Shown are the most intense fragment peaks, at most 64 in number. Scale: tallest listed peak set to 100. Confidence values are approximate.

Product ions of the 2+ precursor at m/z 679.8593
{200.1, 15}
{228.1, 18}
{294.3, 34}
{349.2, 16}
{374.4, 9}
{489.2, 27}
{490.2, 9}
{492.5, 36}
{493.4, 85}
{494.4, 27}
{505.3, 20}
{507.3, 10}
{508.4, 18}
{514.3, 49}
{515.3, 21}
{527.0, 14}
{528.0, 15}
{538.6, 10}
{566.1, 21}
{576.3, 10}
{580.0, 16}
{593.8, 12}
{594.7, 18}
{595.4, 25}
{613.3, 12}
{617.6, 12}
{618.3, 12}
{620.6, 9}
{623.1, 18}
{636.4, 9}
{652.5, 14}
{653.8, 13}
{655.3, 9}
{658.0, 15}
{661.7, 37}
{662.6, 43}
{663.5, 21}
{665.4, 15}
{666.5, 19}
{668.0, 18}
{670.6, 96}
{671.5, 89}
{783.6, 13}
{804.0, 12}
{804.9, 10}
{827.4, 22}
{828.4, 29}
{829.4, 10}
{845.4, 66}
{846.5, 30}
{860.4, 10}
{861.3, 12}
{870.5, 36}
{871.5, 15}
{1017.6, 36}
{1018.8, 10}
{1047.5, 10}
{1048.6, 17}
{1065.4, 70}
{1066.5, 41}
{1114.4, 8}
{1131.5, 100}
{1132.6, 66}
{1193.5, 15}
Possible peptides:
* NINFSIGVGYKF (confidence 0.99)
Elemental formula: C65H95N15O17
Error: +0.7 ppm
Intensity explained: 49%
Backbone bonds with an ion: 9 of 11
Precursor neutral mass: 1357.704 Da
What each peak is: 200.1 (a2), 228.1 (b2), 294.3 (y2), 489.2 (b4), 490.2 (b4 iso1), 514.3 (y4), 515.3 (y4 iso1), 576.3 (b5), 613.3 (y5), 623.1 (y11++), 783.6 (y7), 827.4 (b8-H2O), 828.4 (b8-NH3), 829.4 (b8-NH3 iso1), 845.4 (b8), 846.5 (b8 iso1), 870.5 (y8), 871.5 (y8 iso1), 1017.6 (y9), 1018.8 (y9 iso1), 1047.5 (b10-H2O), 1048.6 (b10-NH3), 1065.4 (b10), 1066.5 (b10 iso1), 1131.5 (y10), 1132.6 (y10 iso1), 1193.5 (b11)

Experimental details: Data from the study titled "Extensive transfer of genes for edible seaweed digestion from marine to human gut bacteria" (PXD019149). The sample analysed here came from Bacteroides thetaiotaomicron. Experimental condition: strain: 3731. Protease used: trypsin. Instrument used: LTQ Orbitrap Classic. Fragmentation used: CID. MS2 resolution: low (0.5 m/z tolerance).